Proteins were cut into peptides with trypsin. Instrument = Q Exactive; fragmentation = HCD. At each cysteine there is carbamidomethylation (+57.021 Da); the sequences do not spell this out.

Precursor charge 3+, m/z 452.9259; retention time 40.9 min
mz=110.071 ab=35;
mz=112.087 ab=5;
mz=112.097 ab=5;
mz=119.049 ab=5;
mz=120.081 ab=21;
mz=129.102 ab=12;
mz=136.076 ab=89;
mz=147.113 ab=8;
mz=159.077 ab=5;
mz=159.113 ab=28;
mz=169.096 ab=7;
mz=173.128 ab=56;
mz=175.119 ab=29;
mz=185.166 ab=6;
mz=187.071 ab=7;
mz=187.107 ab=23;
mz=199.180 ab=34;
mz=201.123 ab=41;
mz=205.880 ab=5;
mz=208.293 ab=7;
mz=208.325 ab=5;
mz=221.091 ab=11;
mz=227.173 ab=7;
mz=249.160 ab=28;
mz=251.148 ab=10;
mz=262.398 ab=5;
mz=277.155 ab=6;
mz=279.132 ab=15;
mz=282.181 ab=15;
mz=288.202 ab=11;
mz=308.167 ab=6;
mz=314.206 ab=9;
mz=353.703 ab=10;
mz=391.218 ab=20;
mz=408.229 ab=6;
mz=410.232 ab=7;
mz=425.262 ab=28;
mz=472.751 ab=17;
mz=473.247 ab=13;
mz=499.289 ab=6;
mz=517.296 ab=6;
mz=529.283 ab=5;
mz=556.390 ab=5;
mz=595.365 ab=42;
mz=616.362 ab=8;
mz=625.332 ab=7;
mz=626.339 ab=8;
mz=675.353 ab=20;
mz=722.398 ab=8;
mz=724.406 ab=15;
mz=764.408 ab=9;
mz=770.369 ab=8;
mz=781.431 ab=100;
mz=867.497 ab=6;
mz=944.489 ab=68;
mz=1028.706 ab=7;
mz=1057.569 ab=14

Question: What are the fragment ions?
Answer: y(1) (175.119), y(2) (288.202), y(3) (425.262), y(5) (595.365), y(6) (724.406), y(7) (781.431), y(7)++ (391.218), y(8) (944.489), y(8)++ (472.751), y(9) (1057.569), b(2) (187.107), y(3)-NH3 (408.229), y(6)-H2O++ (353.703), y(7)-NH3 (764.408), b(2)-H2O (169.096), b(3)-H2O (282.181), a(2) (159.113), int GE-CO (159.077), int SL-CO (173.128), int GE (187.071), int LL-CO (199.180), int SL (201.123), int YG (221.091), int LL (227.173), int LY-CO (249.160), int LH (251.148), int LY (277.155), int SLL (314.206), immonium H (110.071), immonium R-NH3 (112.087), immonium Y (136.076)

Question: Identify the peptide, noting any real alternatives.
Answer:
#1 VSLLYGEGLHIR: 99%